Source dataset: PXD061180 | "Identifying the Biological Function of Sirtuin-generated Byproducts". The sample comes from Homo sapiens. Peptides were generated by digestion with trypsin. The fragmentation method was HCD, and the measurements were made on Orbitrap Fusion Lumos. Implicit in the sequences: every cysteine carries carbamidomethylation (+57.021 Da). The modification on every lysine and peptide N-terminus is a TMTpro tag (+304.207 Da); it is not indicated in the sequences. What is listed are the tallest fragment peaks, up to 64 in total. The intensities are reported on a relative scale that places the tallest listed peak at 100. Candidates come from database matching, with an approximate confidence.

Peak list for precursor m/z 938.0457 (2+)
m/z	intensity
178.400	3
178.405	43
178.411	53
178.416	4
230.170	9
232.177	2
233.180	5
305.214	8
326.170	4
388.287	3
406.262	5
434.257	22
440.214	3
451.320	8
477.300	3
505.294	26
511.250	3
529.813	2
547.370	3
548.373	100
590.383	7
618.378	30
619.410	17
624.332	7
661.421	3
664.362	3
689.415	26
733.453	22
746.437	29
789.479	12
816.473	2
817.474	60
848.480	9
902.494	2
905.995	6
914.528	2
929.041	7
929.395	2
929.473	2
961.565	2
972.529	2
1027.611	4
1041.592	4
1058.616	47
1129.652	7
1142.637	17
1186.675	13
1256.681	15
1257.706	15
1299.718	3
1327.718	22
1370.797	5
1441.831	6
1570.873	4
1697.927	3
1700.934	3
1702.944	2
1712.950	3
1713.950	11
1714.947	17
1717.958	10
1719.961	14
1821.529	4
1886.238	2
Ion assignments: 548.373 y2, 817.474 b6, 1058.616 y7, 618.378 b3, 746.437 b5, 689.415 b4, 505.294 b2, 434.257 b1, 1327.718 b11, 733.453 y4, 619.410 y3, 1142.637 b9, 1257.706 y10, 1256.681 b10, 1186.675 y9, 789.479 a6, 848.480 y5, 451.320 y1, 305.214 whole tag, 929.041 parent-H2O^2, 590.383 a3, 1129.652 y8, 1441.831 y12, 1370.797 y11, 406.262 a1, 1027.611 b8, 1041.592 y7-NH3, 326.170 int PLD, 511.250 int PLDNA, 477.300 a2, 1299.718 a11, 440.214 int PLDN, 661.421 a4, 961.565 y6, 914.528 b7, 529.813 y7^2
Interpretation: EALAGAPLDNAPK
Confidence: 99%
Mods: only the fixed ones
Elemental formula: C71[13C]14H141N17[15N]4O25
Error: +0.5 ppm
Matched intensity: 72%
Cleavages seen: 12 of 12
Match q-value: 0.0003
Taxon: Homo sapiens
Neutral mass: 1874.077 Da